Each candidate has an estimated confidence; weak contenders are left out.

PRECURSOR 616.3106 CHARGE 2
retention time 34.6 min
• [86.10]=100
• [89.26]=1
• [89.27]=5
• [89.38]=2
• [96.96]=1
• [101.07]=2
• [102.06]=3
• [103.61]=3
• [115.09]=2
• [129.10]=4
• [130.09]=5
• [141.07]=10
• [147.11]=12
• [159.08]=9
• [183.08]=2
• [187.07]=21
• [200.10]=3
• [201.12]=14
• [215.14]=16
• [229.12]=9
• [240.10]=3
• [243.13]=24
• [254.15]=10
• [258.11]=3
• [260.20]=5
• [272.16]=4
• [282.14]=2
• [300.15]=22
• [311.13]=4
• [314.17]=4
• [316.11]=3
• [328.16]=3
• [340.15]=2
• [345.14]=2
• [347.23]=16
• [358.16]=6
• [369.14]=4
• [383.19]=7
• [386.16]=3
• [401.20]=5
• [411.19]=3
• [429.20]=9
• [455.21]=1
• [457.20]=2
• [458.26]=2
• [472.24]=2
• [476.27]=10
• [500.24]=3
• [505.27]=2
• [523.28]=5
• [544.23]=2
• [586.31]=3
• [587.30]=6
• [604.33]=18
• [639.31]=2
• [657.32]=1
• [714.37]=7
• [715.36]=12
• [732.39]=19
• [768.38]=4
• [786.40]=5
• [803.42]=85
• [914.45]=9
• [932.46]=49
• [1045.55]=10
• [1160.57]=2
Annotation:
mz,ion
147.11,y1 +K
260.20,y2 +L
347.23,y3 +S
476.27,y4 +E
604.33,y5 +Q
732.39,y6 +Q
803.42,y7 +A
932.46,y8 +E
1045.55,y9 +L
523.28,y9++
1160.57,y10 +D
187.07,b2 +AD
300.15,b3 +L
429.20,b4 +E
500.24,b5 +A
129.10,y1-H2O
130.09,y1-NH3
458.26,y4-H2O
587.30,y5-NH3
714.37,y6-H2O
715.36,y6-NH3
786.40,y7-NH3
914.45,y8-H2O
282.14,b3-H2O
411.19,b4-H2O
159.08,a2
272.16,a3
401.20,a4
472.24,a5
200.10,internal AQ
201.12,internal SL
215.14,internal LE-CO
229.12,internal DL
240.10,internal QE-H2O
243.13,internal LE
258.11,internal QE
314.17,internal LEA
328.16,internal AQQ
340.15,internal DLE-H2O
345.14,internal QES
358.16,internal DLE
457.20,internal EAQQ
86.10,L/I immonium
101.07,Q immonium
102.06,E immonium
Sequence: ADLEAQQESLK - 0.99
PTMs: none; Precursor mass error: -2.1 ppm; Share of listed intensity explained: 89%; Measured neutral mass: 1230.607 Da; Stretches of unproven order: none

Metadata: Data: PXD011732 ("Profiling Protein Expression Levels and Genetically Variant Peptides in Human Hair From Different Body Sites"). The sample was sourced from Homo sapiens. Digestion protease: trypsin. Spectra were recorded on Q Exactive using HCD fragmentation.